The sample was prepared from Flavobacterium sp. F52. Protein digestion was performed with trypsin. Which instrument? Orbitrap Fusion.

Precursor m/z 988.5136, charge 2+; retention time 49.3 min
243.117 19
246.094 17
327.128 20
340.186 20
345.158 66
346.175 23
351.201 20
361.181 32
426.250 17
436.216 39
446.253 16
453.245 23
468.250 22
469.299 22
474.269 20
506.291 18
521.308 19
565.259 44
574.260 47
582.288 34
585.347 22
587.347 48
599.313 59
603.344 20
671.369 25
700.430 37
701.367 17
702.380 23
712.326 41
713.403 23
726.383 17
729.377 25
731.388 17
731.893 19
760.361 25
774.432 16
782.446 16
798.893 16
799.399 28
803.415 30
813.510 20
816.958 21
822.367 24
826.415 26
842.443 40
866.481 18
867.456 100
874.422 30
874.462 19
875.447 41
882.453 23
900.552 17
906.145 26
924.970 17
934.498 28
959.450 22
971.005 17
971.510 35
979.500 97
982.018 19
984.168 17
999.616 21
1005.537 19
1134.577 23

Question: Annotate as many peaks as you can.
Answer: b3 (345.158), y5 (587.347), b6 (574.260), y6 (700.430), y3 (361.181), y9 (999.616), y7 (813.510), y4 (474.269), b2 (246.094), y8 (900.552)

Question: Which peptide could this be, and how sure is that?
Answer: NMVTGASTSQVSIILIDAR
Certainty: 0.90
Alternative assignments: none
Another precursor seems to contribute: QNPIEFIEAGDIGAAVGFK, 2+, precursor 988.51. Ions: y3 (351.201), b4 (453.245), y5 (521.308), b5 (582.288), b7 (842.443), y10 (934.498), y11 (1005.537), y12 (1134.577)